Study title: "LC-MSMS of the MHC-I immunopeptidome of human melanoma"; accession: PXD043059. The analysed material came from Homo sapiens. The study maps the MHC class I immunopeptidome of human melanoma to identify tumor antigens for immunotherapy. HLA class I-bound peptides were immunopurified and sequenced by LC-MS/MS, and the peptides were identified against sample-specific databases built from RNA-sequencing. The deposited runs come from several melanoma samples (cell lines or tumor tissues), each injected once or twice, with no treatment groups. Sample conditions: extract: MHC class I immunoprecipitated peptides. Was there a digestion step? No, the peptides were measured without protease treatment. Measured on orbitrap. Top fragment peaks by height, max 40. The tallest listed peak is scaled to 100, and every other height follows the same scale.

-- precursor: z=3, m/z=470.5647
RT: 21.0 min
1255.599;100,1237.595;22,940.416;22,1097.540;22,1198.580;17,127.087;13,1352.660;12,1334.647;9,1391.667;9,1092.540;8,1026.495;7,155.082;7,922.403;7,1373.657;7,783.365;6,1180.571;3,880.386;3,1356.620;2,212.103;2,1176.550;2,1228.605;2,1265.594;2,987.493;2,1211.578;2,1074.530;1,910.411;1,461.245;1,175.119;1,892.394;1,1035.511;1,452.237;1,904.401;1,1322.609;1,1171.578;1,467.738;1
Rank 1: GPGTASRPSSSRSY 0.99
Calculated monoisotopic mass: 1408.6695 Da
Precursor error: +2.0 ppm
Explained intensity: 75%
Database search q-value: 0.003
Species: Homo sapiens
Residues whose order the peaks leave open: S6-R7, P8-S13
Ion assignments: 127.087 -> a2, 155.082 -> b2, 212.103 -> b3, 783.365 -> y7, 1026.495 -> y9, 1097.540 -> y10, 1180.571 -> y11-H2O, 1198.580 -> y11, 1211.578 -> b13-NH3, 1228.605 -> b13, 1237.595 -> y12-H2O, 1255.599 -> y12, 1334.647 -> y13-H2O, 1352.660 -> y13